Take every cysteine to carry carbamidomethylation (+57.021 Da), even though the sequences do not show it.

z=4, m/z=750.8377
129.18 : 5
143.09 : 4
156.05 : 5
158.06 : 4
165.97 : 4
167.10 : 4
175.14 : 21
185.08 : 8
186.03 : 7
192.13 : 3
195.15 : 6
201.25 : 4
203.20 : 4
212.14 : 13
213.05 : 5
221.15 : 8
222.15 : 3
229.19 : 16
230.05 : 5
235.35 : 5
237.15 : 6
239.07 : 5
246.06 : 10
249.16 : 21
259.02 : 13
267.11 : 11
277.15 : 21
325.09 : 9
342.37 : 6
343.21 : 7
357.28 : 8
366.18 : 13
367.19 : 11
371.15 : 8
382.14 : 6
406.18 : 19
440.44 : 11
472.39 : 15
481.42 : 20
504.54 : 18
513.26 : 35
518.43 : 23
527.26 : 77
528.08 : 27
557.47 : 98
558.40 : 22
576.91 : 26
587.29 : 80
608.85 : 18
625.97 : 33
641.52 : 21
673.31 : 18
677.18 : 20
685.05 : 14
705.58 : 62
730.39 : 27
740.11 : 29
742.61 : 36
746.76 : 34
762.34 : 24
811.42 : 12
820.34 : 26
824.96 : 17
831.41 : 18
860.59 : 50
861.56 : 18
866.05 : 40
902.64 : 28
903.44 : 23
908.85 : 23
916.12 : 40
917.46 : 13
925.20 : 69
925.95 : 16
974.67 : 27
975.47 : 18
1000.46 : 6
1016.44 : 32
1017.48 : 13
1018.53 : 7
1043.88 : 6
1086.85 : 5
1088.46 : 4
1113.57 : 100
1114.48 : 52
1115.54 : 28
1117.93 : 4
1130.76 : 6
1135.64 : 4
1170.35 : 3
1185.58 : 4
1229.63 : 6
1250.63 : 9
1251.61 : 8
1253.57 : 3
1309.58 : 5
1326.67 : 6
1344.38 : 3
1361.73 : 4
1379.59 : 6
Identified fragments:
y10	1113.57
y10²⁺	557.47
y5	587.29
b9²⁺	527.26
y17²⁺	925.20
b13²⁺	705.58
y10 isotope	1114.48
y16²⁺	860.59
y24³⁺	866.05
b8 or y17-H2O²⁺	916.12
y11²⁺	625.97
y9	1016.44
y13²⁺	740.11
y8	902.64
y18²⁺	974.67
y23³⁺	820.34
b10²⁺	576.91
y25³⁺	908.85
b11²⁺	641.52
y1	175.14
b2	277.15
a2	249.16
b3	406.18
y7	831.41
y15²⁺	824.96
y2-NH3	229.19
b2-H2O	259.02
y9 isotope	1017.48
y3-NH3	366.18
b15²⁺ or b7-H2O	811.42
y4	440.44
y2	246.06
y11	1250.63
y11 isotope	1251.61
y23²⁺	1229.63
y12	1379.59
b24²⁺	1309.58
y20²⁺	1086.85
y1-NH3	158.06
y12-H2O	1361.73
y3²⁺	192.13
Proposed sequence: M[+15.9949]EEHTQGSHVEAGIVEHPNAEDFGHAR 99%
Mods: oxidation on M1
Theoretical neutral mass: 2999.3216 Da
Matched intensity: 63%
Observed mass: 2999.322 Da

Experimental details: The sample material stems from Mycolicibacterium smegmatis. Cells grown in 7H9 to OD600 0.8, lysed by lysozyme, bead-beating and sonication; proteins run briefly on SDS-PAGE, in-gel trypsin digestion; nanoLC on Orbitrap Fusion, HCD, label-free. Conditions of this sample: material: whole cells; medium: Middlebrook 7H9; time: mid-exponential phase (OD600 0.8); genotype: wild type. Digestion was done with trypsin. The instrument was Orbitrap Fusion. Fragment tolerance: 0.5 m/z.